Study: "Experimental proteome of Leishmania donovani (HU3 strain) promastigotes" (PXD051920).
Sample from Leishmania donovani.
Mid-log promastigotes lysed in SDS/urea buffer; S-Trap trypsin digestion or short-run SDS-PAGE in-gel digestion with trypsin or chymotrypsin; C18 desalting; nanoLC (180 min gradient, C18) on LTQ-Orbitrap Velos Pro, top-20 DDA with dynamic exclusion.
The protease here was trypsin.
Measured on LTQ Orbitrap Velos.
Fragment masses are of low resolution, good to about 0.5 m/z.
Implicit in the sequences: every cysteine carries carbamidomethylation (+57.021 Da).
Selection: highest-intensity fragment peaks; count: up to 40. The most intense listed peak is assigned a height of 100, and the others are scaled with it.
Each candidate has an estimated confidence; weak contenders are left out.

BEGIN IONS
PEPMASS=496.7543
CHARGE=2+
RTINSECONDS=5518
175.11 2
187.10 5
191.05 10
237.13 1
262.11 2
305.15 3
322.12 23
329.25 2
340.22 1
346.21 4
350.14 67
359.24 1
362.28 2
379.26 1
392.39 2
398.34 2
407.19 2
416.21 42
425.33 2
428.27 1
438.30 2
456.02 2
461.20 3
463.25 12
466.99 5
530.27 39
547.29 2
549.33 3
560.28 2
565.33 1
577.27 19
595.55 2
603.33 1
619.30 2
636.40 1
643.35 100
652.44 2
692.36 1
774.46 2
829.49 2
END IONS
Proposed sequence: YWLNPSGR
Chance of being right: 0.99
Other candidates: -
Monoisotopic mass: 991.4876 Da | Precursor error: +6.5 ppm | Matched intensity: 81% | Cleavages seen: 3 of 7 | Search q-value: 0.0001 | Observed mass: 991.494 Da
Explained peaks:
643.35: y6
350.14: b2
416.21: y4
530.27: y5
322.12: a2
577.27: b4
463.25: b3
549.33: a4